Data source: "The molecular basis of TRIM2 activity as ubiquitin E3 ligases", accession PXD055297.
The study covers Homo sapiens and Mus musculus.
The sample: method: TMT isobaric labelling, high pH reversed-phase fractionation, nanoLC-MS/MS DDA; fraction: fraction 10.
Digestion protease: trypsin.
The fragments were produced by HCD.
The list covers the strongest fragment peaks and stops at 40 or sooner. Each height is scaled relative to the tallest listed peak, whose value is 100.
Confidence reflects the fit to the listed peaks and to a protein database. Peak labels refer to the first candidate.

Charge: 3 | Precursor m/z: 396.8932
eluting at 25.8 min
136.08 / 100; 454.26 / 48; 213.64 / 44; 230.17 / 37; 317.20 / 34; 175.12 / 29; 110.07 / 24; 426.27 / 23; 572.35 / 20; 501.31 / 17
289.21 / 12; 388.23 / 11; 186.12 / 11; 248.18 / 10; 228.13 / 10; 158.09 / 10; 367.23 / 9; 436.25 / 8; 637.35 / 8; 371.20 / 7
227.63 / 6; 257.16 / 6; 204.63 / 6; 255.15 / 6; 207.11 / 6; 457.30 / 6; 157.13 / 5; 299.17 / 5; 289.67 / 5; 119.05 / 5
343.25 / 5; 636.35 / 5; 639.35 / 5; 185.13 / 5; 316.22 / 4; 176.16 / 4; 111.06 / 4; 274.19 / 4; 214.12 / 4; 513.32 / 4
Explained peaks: y1+ at 175.12, y2+ at 274.19, y3+ at 388.23, y4+ at 501.31, y5+ at 572.35, b1+ at 317.20, b2+ at 454.26, b2++ at 227.63, y1-NH3+ at 158.09, y2-NH3+ at 257.16, y3-NH3+ at 371.20, b2-H2O+ at 436.25, a1+ at 289.21, a2+ at 426.27, AL-CO internal at 157.13, AL internal at 185.13, NV-CO internal at 186.12, NV internal at 214.12, LN internal at 228.13, ALN internal at 299.17, immonium H at 110.07, immonium Y at 136.08, cleaved tag at 230.17
Top candidate: [TMT6plex]-SHYALNVR - high, 99%
Precursor mass error: -3.0 ppm
Intensity explained: 76%
Protein's organism: Mus musculus
Cleavage: one end was not made by the enzyme